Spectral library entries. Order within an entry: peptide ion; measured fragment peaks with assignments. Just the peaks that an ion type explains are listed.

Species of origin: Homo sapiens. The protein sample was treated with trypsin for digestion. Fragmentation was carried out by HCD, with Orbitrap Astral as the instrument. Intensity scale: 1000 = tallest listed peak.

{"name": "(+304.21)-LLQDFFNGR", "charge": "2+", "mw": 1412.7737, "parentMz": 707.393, "msms": {"120.081": [304, "imm. F"], "158.092": [122, "y1-NH3"], "175.119": [111, "y1"], "305.213": [191, "tag ion"], "329.156": [129, "y3-NH3"], "390.305": [145, "a1"], "418.299": [172, "b1"], "476.225": [277, "y4-NH3"], "493.253": [119, "y4"], "640.318": [1000, "y5"], "698.392": [111, "precursor-H2O^2+"], "738.317": [110, "y6-NH3"], "755.349": [174, "y6"], "774.466": [393, "b4"], "921.537": [113, "b5"], "996.490": [190, "y8"]}}
How sure: confident, 99%

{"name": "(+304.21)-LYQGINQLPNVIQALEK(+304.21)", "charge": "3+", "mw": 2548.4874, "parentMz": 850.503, "msms": {"212.102": [663, "internal-PN"], "214.118": [112, "internal-NV"], "242.148": [199, "internal-QL"], "243.110": [324, "internal-NQ"], "311.170": [1000, "internal-PNV"], "313.186": [121, "internal-IQA"], "418.298": [445, "b1"], "424.252": [107, "internal-LPNV"], "451.316": [374, "y1"], "552.314": [96, "internal-PNVIQ"], "562.352": [225, "y2-H2O"], "580.363": [506, "y2"], "581.362": [514, "b2"], "623.348": [140, "internal-PNVIQA"], "658.398": [95, "y9^2+"], "693.443": [389, "y3"], "709.427": [201, "b3"], "764.484": [310, "y4"], "766.441": [685, "b4"], "875.518": [135, "y5-NH3"], "879.525": [320, "b5"], "993.573": [191, "b6"], "1005.629": [233, "y6"], "1093.631": [176, "a7"], "1104.704": [102, "y7"], "1121.624": [320, "b7"], "1217.701": [117, "b8-NH3"], "1234.711": [323, "b8"], "1315.785": [151, "y9"]}}
How sure: confident, 99%